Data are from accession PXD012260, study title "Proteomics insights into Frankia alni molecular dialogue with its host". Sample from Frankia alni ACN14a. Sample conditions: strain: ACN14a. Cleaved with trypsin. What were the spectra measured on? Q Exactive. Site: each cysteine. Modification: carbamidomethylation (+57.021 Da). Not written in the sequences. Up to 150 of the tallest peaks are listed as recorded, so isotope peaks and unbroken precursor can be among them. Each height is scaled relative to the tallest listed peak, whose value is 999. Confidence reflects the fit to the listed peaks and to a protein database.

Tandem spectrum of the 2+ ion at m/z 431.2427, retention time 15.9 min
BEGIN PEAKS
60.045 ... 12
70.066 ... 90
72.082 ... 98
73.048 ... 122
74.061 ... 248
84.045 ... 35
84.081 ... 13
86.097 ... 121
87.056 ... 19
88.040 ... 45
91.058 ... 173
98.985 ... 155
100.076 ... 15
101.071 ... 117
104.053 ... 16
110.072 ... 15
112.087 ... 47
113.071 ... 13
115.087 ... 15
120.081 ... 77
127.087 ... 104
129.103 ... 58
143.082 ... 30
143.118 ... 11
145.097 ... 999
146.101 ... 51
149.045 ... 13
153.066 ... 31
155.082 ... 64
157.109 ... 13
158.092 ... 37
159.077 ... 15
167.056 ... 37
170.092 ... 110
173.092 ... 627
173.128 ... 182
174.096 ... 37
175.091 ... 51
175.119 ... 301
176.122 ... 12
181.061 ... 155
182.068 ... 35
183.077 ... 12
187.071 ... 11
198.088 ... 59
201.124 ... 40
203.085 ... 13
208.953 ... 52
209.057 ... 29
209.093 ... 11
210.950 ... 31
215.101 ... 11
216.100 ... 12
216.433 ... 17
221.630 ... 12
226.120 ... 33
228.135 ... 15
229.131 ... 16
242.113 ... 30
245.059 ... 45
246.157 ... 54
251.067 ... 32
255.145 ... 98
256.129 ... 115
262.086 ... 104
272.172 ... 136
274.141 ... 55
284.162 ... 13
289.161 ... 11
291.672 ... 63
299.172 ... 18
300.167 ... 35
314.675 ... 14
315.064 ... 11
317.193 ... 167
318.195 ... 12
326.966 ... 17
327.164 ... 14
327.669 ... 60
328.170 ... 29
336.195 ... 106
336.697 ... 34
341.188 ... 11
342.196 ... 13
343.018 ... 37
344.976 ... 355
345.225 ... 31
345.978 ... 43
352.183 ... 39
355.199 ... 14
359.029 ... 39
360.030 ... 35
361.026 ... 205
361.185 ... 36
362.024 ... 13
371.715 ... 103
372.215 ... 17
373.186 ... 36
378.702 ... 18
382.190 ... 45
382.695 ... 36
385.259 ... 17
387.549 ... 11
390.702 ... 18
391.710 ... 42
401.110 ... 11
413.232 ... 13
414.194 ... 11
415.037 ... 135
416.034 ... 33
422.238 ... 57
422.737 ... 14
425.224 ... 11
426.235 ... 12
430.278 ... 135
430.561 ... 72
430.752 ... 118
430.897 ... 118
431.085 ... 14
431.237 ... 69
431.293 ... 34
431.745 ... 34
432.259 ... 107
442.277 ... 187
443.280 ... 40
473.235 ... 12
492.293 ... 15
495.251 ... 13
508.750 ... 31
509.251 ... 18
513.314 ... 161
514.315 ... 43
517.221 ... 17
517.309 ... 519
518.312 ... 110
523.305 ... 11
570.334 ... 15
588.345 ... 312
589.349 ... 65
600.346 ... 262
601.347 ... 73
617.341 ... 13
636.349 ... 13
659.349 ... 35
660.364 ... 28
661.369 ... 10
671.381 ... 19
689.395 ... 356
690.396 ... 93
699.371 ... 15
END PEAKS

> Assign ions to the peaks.
175.119: y1 | 246.157: y2 | 317.193: y3 | 517.309: y5 | 588.345: y6 | 689.395: y7 | 173.092: b2 | 274.141: b3 | 157.109: y1-H2O | 158.092: y1-NH3 | 229.131: y2-NH3 | 300.167: y3-NH3 | 570.334: y6-H2O | 671.381: y7-H2O | 336.195: y7-H2O^2 | 371.715: y8-H2O^2 | 155.082: b2-H2O | 256.129: b3-H2O | 327.164: b4-H2O | 74.061: a1 | 145.097: a2 | 422.238: parent-H2O^2 | 115.087: int. AA-CO | 143.082: int. AA | 159.077: int. AS | 173.128: int. SL-CO | 201.124: int. SL | 60.045: imm. S | 86.097: imm. L/I | 112.087: imm. R-NH3 | 146.101: a2 13C | 174.096: b2 13C | 176.122: y1 13C | 318.195: y3 13C | 336.697: y7-H2O^2 13C | 372.215: y8-H2O^2 13C | 422.737: parent-H2O^2 13C | 518.312: y5 13C | 589.349: y6 13C | 690.396: y7 13C

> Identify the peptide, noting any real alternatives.
TATASLAAR
Conf.: very high

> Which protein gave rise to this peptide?
Anti-sigma factor (Partial match) (rshA, Q0RD57), residues 46 to 54; number of other genes with the same peptide: 1.

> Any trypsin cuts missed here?
None.

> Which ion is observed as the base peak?
At m/z 145.097 the ion is a2, which denotes the first 2 residues (TA), charge 1+, minus CO.

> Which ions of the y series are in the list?
y1, y2, y3, y5, y6 and y7.